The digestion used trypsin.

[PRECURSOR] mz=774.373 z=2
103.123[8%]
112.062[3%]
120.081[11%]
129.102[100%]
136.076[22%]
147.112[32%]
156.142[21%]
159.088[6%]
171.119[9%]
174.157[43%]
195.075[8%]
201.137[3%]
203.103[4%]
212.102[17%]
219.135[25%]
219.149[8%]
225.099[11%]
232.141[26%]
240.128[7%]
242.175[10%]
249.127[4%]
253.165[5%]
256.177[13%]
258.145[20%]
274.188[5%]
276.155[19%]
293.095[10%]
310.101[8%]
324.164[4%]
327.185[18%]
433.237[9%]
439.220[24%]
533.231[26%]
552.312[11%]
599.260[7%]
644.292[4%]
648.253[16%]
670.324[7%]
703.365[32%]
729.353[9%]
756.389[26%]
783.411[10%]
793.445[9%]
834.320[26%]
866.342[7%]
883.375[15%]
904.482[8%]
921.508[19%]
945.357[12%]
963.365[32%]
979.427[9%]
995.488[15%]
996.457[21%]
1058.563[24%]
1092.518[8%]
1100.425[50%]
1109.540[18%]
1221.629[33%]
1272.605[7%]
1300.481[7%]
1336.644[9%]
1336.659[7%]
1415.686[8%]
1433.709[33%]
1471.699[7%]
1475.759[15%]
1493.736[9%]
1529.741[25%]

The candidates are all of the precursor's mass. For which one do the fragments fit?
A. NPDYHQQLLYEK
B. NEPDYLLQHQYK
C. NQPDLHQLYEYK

Answer: A

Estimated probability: 0.90
Fragment assignments: 147.112 (y1), 276.155 (y2), 439.220 (y3), 552.312 (y4), 793.445 (y6), 921.508 (y7), 1058.563 (y8), 1221.629 (y9), 1336.659 (y10), 1433.709 (y11), 212.102 (b2), 883.375 (b7), 996.457 (b8), 1109.540 (b9), 1272.605 (b10), 129.102 (y1-H2O), 258.145 (y2-H2O), 904.482 (y7-NH3), 1415.686 (y11-H2O), 195.075 (b2-NH3), 310.101 (b3-NH3), 866.342 (b7-NH3), 979.427 (b8-NH3), 1092.518 (b9-NH3), 136.076 (imm. Y)